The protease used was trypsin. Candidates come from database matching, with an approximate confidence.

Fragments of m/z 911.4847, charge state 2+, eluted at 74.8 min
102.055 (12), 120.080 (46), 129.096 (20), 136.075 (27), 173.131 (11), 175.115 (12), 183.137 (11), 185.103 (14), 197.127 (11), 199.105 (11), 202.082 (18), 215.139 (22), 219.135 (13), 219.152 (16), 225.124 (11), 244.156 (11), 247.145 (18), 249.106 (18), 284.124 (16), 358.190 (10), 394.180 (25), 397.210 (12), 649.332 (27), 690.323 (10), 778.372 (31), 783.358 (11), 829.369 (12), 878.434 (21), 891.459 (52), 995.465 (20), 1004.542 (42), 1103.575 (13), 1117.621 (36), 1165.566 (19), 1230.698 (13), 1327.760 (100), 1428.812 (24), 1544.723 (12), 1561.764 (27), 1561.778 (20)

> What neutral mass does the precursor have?
1820.955 Da, the result of (m/z minus 1.00728) times 2.

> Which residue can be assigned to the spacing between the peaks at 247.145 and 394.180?
Observed 147.035, residue mass 147.035, matched to methionine (M) with oxidation.

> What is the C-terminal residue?
Lysine [K].

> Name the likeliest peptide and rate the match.
FVM(ox)TPILILEGSFGGPK
Confidence: 0.90
Other contenders: none in contention

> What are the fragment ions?
mz,ion
649.33,y_7
778.37,y_8
891.46,y_9
1004.54,y_10
1117.62,y_11
1327.76,y_13
1428.81,y_14
247.15,b_2
394.18,b_3
219.15,a_2
102.06,imm(E)
120.08,imm(F)